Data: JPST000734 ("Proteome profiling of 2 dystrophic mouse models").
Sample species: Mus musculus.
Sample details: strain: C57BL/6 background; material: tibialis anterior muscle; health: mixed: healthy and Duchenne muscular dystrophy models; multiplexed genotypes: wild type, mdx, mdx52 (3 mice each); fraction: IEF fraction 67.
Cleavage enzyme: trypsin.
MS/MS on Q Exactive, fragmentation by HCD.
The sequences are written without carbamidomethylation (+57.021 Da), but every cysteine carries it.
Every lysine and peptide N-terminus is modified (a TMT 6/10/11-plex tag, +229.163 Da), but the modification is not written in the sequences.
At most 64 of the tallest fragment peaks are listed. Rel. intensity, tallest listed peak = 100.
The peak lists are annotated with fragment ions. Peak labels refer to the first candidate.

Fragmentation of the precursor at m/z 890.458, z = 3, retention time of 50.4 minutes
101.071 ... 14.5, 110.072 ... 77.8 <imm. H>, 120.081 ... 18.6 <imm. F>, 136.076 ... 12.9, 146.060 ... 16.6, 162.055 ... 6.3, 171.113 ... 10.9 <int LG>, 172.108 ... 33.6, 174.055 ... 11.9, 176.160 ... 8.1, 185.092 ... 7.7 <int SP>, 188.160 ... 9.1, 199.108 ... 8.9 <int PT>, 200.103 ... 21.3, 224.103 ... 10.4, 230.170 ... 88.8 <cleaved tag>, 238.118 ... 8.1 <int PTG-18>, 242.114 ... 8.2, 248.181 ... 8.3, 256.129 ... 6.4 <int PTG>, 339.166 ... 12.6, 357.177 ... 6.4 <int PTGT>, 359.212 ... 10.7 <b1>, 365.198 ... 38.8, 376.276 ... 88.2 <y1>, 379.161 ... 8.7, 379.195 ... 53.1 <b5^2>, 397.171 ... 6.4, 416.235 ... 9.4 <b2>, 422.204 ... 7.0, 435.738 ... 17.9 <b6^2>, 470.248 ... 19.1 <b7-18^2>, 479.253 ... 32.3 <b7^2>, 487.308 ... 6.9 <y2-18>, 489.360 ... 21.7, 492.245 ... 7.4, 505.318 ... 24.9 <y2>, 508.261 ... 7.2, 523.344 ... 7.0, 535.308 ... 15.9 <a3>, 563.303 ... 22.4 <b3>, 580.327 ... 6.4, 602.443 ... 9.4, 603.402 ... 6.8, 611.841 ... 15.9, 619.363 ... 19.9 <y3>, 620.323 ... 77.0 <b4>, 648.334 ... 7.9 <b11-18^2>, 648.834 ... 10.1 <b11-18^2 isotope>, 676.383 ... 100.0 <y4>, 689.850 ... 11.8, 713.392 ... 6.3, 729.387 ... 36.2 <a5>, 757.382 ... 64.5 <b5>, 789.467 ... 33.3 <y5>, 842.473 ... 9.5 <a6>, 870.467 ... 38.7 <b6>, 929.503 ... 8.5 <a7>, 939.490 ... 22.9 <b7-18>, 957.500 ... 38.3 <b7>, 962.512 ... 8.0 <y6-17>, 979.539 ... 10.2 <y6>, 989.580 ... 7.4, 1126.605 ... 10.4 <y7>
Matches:
1. EGFGHLSPTGTTEFW[+3.9949]LGNEK - 90%
PTMs: oxidation to kynurenine on W15 | Backbone bonds with an ion: 14 of 19 | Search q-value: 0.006 | Taxon: Mus musculus | Measured neutral mass: 2668.352 Da